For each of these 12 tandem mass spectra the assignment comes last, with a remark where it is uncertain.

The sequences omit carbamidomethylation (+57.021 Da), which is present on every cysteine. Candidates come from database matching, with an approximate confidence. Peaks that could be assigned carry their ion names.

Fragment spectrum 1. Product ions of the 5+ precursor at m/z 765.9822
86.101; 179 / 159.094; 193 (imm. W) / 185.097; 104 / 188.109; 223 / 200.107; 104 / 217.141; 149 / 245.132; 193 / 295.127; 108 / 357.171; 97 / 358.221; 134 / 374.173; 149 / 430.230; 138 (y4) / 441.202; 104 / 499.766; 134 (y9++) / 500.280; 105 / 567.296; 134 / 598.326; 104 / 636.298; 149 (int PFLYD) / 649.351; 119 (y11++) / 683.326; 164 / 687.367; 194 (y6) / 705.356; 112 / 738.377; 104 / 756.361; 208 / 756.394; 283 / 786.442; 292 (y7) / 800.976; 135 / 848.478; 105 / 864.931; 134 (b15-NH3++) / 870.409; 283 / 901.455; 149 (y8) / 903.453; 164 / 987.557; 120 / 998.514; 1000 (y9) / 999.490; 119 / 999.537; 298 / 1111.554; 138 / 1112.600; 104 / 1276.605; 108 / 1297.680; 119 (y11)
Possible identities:
* NTPFLYDLVMTHALEWPSLTAQWLPDVTRPEGK [about even]

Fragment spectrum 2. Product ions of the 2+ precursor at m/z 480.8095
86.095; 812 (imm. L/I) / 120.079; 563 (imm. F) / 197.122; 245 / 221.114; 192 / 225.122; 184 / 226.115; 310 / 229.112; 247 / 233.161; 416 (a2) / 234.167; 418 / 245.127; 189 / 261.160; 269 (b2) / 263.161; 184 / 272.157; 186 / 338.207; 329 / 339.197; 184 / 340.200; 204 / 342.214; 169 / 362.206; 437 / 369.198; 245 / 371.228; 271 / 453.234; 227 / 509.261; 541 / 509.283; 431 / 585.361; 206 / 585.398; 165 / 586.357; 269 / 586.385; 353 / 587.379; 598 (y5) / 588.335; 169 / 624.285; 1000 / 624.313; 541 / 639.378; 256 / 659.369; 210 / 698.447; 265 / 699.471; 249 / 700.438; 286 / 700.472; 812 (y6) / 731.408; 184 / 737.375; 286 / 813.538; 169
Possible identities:
* IFIKQLAK [more likely than not]

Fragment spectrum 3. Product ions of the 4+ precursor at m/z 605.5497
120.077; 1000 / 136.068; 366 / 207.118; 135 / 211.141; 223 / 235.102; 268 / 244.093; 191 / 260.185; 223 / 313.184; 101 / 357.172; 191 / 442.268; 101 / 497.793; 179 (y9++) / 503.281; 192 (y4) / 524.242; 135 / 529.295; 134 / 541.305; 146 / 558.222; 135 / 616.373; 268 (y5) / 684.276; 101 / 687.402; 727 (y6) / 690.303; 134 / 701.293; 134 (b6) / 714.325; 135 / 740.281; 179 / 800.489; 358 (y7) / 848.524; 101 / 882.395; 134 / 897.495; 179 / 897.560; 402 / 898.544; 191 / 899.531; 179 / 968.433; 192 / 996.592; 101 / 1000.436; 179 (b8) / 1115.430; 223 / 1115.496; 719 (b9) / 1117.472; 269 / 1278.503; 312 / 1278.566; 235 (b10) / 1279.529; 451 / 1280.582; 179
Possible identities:
* FSEAEHWLDYFPPLAIQDLK [highly likely]

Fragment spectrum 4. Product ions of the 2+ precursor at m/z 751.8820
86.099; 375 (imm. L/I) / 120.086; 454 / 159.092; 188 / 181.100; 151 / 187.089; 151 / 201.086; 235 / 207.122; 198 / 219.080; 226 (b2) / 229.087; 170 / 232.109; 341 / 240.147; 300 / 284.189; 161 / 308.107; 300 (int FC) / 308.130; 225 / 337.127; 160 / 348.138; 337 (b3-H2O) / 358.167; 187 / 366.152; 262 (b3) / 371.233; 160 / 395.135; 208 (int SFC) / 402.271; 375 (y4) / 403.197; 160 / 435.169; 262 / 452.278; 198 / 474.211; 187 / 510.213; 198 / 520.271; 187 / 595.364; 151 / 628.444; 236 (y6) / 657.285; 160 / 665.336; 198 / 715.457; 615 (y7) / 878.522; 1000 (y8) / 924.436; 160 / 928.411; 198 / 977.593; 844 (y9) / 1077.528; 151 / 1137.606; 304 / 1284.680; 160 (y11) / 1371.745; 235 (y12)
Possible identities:
* MSFCVYSILGVVK [almost certain]

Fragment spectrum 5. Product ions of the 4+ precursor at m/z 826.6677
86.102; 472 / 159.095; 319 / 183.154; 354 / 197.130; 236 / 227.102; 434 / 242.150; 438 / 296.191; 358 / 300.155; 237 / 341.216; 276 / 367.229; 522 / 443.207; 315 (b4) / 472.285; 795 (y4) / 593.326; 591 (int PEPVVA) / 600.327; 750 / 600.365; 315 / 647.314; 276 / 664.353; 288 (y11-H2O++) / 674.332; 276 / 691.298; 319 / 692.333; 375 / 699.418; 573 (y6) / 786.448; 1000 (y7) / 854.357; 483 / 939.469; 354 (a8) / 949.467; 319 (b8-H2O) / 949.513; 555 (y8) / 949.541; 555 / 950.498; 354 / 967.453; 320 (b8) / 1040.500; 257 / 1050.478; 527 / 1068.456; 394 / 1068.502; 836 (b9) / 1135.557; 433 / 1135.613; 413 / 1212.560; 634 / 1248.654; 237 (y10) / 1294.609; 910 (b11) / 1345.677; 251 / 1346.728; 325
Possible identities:
* GRNDTFYLTPEPVVAPNSPIWYSVQPISR [highly likely]

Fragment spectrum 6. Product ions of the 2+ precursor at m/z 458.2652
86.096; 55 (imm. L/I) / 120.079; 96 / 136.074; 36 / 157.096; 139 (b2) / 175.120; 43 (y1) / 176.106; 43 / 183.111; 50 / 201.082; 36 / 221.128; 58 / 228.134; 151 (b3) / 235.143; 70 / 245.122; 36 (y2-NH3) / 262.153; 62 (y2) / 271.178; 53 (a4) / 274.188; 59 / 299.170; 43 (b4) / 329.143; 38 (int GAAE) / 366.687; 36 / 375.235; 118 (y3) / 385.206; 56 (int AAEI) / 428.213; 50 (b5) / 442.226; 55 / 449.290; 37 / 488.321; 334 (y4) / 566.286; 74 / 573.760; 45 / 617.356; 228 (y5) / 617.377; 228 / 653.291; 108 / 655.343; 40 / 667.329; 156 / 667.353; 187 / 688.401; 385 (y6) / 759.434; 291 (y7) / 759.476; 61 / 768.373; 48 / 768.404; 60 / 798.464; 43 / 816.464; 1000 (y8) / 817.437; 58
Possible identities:
* VGAAEIISR [almost certain]

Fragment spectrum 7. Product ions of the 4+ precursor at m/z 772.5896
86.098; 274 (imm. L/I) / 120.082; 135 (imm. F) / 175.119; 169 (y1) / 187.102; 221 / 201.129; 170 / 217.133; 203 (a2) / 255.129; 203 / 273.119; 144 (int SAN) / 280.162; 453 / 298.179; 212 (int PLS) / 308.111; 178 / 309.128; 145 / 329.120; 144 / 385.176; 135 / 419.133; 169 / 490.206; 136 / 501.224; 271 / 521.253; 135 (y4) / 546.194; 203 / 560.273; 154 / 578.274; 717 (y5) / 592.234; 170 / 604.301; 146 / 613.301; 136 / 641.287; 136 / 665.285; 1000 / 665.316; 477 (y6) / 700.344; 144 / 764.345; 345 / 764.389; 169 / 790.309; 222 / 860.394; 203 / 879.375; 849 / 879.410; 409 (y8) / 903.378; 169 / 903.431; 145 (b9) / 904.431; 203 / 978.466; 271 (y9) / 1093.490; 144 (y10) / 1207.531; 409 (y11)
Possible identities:
* LMSANASDLPLSIECFMNDVDVSGTMNR [highly likely]

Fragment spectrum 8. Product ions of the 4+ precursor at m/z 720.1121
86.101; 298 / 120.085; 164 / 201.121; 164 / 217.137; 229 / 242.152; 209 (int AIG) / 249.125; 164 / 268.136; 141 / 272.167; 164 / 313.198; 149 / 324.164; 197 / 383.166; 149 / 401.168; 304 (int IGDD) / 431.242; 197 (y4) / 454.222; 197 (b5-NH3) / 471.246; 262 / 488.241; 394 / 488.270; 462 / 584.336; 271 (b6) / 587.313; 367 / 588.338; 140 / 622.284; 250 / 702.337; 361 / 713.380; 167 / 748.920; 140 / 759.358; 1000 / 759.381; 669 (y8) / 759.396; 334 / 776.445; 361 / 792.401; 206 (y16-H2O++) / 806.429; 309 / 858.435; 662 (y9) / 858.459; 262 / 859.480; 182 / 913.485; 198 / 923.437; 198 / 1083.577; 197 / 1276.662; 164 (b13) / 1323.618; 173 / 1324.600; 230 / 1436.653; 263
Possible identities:
* SALQAIGVEAHQAVMIGDDIVGDVGGAQR [about even]

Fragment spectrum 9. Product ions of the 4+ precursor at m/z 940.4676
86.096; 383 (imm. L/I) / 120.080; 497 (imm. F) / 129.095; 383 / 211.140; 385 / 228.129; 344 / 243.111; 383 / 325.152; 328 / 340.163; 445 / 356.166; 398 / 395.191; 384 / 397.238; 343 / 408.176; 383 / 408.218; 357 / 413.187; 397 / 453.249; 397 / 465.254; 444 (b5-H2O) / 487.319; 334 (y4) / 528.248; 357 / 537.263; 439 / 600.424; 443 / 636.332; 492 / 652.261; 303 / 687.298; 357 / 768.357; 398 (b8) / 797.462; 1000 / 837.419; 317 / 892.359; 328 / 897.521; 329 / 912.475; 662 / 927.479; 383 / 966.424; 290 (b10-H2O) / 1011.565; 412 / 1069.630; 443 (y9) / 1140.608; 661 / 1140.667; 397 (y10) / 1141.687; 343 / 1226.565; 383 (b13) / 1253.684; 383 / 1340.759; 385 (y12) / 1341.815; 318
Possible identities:
* APISNPGMSEAGNFGGNSFMPANGLTVAQNQVLNLIK [about even]

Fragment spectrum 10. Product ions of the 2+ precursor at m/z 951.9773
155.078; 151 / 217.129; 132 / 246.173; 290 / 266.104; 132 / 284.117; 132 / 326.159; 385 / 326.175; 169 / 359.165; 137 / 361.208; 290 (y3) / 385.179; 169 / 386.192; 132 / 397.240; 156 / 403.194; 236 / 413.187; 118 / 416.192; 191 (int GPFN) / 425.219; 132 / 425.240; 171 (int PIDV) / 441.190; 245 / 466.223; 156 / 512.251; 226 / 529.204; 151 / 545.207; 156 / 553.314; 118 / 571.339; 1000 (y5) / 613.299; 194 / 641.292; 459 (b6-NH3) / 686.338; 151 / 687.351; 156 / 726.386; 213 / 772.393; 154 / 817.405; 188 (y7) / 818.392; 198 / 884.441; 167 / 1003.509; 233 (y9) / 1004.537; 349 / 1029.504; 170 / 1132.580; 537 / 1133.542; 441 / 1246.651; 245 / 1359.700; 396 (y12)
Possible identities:
* LEGPFNIESVMDPIDVK [highly likely]

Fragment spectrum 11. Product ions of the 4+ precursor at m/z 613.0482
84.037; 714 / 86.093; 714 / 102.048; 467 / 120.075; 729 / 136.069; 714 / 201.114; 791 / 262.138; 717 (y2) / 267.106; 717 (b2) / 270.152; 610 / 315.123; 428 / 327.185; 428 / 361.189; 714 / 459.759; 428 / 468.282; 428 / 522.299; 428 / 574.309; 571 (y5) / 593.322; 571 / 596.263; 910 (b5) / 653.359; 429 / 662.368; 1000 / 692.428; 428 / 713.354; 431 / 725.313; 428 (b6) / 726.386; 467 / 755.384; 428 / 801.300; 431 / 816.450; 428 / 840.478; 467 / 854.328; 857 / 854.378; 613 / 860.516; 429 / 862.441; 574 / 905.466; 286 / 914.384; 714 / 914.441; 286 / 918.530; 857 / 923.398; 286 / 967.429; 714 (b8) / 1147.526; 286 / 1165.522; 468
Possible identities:
* HELTDEELQSLFTNFANVVDK [highly likely]

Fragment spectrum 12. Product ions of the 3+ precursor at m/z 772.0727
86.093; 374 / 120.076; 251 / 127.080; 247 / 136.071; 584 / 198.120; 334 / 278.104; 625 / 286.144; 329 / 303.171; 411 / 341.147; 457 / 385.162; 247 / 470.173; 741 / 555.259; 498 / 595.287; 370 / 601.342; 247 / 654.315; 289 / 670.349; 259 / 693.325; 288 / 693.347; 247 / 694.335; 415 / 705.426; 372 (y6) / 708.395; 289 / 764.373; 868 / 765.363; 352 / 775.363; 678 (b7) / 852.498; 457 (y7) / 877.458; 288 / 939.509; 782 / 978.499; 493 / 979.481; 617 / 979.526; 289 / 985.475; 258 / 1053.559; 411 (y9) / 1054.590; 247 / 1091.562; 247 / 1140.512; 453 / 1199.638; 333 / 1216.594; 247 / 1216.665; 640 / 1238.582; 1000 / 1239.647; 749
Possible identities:
* YNLPESAPLIYNSFAQFLVK [about even]

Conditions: Organism of origin: Homo sapiens. One-shot shotgun proteome profiling of a human induced pluripotent stem cell line without prefractionation, using a long monolithic silica C18 capillary column and a long gradient. Measurements were made in triplicate to build a customised protein database. Cleaved with trypsin. Instrument: TripleTOF 5600.